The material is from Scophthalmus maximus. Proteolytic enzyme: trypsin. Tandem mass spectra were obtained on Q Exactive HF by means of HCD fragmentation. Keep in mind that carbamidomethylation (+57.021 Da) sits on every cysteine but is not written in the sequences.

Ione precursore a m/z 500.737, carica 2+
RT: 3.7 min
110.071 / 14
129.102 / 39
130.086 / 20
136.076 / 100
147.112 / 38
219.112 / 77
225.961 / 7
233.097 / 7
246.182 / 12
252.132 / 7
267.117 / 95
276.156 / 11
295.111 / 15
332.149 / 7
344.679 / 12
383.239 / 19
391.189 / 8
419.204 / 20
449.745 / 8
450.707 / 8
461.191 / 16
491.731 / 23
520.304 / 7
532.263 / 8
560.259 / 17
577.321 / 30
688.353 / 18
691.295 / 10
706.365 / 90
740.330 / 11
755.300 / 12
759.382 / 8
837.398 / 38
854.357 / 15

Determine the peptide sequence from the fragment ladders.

Neutral mass 999.459 Da (precursor m/z 500.737, 2+).

y series, C-terminal residue first, counted from water plus a proton (19.018):
y1 147.112: +128.094 = K
y2 246.182: +99.070 = V
y3 383.239: +137.057 = H
y4 520.304: +137.065 = H
y5 577.321: +57.017 = G
y6 706.365: +129.044 = E
y7 837.398: +131.033 = M
Last y -> MH+ (whole peptide): 163.07 = Y

b ladder (N-terminus first), start = proton (1.007):
b2 295.111: +294.104 = perhaps F + M(+15.99), or M + Y (order unknown)
b? 755.300: +460.189 = residues not identified by this step
b? 854.357: +99.057 = V
Mass difference, last b ion to MH+ minus H2O: 128.10 = K

Sequence matched: YMEGHHVK (theoretical mass 999.460 Da).

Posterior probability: 99%
Annotated peaks: 110.071 [immonium H]; 129.102 [y1-H2O]; 130.086 [y1-NH3]; 136.076 [immonium Y]; 147.112 [y1]; 246.182 [y2]; 267.117 [a2]; 295.111 [b2]; 332.149 [int(GHH)]; 344.679 [y6-H2O++]; 383.239 [y3]; 419.204 [y7++]; 461.191 [int(EGHH)]; 491.731 [precursor-H2O++]; 520.304 [y4]; 577.321 [y5]; 688.353 [y6-H2O]; 706.365 [y6]; 755.300 [b6]; 837.398 [y7]; 854.357 [b7]